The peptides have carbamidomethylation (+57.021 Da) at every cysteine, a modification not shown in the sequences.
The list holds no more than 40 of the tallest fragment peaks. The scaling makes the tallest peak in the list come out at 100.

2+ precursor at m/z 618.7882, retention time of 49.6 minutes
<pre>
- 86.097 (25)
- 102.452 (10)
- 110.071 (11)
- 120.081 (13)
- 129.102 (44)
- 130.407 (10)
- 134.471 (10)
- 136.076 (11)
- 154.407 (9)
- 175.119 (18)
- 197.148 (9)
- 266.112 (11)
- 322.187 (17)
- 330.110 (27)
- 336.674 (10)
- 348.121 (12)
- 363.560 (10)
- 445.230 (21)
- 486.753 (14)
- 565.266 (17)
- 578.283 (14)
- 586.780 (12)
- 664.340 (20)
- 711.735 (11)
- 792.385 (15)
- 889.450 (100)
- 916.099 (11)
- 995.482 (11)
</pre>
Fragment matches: 175.12 -> y1, 322.19 -> y2, 565.27 -> y4, 664.34 -> y5, 889.45 -> y7, 445.23 -> y7++, 348.12 -> b3, 330.11 -> b3-H2O, 120.08 -> immonium F
Putative peptide: EAM[Oxidation]PQVNEFR
How sure: very strong, 99%
Monoisotopic mass: 1235.5605 Da; Mass error: +1.1 ppm; Explained intensity: 49%; Bonds covered: 5 of 9; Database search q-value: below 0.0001; Source protein: Thiol-disulfide isomerase (BATR1942_04880, A0ABN3Z8N4); Position in protein: 46-55; Precursor neutral mass: 1235.562 Da; Residues the ladder does not order: E1-M3, P4-Q5, N7-E8

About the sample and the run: Sample organism: Bacillus atrophaeus ATCC 9372. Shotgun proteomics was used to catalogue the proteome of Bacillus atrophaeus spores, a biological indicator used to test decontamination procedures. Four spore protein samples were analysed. The sample: strain: ATCC 9372; material: spores; extract: SDS-PAGE single band, trypsin digest. Proteolysis was carried out with trypsin. Instrument for these spectra: Q Exactive HF.